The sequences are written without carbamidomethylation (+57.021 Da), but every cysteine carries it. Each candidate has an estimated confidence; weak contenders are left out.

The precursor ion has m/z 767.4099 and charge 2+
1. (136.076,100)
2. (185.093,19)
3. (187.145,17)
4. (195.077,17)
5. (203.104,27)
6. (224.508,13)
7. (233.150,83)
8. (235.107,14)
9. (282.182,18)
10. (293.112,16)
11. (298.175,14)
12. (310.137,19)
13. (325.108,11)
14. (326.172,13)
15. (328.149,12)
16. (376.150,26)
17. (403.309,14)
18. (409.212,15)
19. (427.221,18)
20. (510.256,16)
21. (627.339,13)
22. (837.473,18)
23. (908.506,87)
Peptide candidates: {"VPETVTPLAYETTI": 0.85}
Formula: C70H112N14O24; Precursor mass error: +5.1 ppm; Intensity explained: 78%; Backbone bonds with an ion: 6 of 13; Organism: Verticillium dahliae; Observed mass: 1532.805 Da; Residues whose order the peaks leave open: V1-E3, V5-T6, P7-L8, Y10-T12, T13-I14
Fragment annotation: 136.076 is Y immonium, 185.093 is internal-TT-H2O, 203.104 is internal-TT, 233.150 is y2, 235.107 is internal-AY, 282.182 is internal-PLA, 293.112 is internal-YE, 298.175 is a3, 326.172 is b3, 328.149 is internal-PET, 409.212 is b4-H2O, 427.221 is b4, 627.339 is b6, 837.473 is b8, 908.506 is b9

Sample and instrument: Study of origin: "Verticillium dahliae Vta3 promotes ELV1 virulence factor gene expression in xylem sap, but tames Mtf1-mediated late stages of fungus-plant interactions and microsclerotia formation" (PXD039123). The analysed material came from Verticillium dahliae JR2. Sample details: strain: JR2; material: mycelium; medium: potato dextrose medium; time: 5 days growth; extract: GFP-Trap pull-down eluate. Proteolytic enzyme: trypsin. Measured on Q Exactive HF. Fragment m/z values are singly charged equivalents where a charge could be assigned, and as recorded otherwise.